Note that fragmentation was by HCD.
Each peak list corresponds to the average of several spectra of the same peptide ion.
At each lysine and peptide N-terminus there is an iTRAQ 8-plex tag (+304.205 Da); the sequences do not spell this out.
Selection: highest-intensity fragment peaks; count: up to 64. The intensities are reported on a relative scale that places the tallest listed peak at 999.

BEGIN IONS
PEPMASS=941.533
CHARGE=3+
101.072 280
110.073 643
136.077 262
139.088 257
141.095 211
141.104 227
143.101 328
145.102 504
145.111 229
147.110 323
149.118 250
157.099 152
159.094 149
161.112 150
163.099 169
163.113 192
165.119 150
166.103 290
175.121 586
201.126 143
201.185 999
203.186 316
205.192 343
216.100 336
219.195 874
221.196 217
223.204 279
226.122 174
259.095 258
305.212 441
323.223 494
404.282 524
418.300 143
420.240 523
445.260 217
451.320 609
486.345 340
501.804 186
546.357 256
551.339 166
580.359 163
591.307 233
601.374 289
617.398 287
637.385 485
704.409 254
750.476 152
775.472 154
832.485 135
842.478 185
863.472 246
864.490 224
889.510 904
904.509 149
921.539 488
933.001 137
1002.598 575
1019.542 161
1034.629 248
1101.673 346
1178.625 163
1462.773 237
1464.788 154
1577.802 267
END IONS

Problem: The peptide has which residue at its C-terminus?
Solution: Lysine, symbol K.

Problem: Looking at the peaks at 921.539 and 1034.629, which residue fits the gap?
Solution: The two peaks differ by 113.090; this matches leucine or isoleucine (L/I), residue mass 113.084.

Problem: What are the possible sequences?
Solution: VAAASAGGIVGSLSQSQLGNLGEK
Conf.: 99%

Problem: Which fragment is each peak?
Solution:
mz,ion
451.32,y1+
580.36,y2+
637.39,y3+
750.48,y4+
864.49,y5+
921.54,y6+
1034.63,y7+
1464.79,y11+
404.28,b1+
546.36,b3+
617.40,b4+
704.41,b5+
775.47,b6+
832.49,b7+
889.51,b8+
1002.60,b9+
1101.67,b10+
904.51,y6-NH3+
216.10,int. SAG
101.07,Q immonium
305.21,cleaved tag

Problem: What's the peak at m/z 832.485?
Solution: The ion at m/z 832.485 is b7+, corresponding to the first 7 residues (VAAASAG), charge 1+.

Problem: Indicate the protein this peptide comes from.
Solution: Metalloprotease LoiP (loiP, P25894), residues 155 to 178.